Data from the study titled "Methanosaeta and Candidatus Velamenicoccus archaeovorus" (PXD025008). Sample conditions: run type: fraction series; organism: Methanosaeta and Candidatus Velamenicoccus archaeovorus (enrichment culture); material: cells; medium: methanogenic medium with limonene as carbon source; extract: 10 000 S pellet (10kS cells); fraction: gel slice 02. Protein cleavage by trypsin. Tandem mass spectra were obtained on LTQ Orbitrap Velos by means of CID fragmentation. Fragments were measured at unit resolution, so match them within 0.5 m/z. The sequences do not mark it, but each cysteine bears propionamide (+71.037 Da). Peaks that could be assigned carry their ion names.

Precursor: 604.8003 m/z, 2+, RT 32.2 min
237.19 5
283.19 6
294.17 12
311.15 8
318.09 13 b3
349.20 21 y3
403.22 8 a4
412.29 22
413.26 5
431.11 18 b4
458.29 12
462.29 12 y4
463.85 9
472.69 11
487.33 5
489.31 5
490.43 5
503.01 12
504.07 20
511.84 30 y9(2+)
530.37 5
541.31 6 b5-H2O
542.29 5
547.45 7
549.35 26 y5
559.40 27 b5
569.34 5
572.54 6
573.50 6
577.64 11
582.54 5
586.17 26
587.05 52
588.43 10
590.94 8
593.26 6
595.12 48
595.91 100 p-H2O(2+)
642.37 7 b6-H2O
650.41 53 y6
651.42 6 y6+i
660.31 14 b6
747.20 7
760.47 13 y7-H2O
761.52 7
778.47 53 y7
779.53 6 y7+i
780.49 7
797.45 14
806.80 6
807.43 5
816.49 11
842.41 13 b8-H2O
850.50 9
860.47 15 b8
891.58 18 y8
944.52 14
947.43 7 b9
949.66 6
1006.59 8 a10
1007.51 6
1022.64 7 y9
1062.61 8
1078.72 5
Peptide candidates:
#1 GEMLQTSLSSR	0.99
Modified residues: none
Chemical formula: C48H85N15O19S
Monoisotopic mass: 1207.5867 Da
Error: -0.5 ppm
Intensity explained: 52%
Backbone bonds with an ion: 8 of 10
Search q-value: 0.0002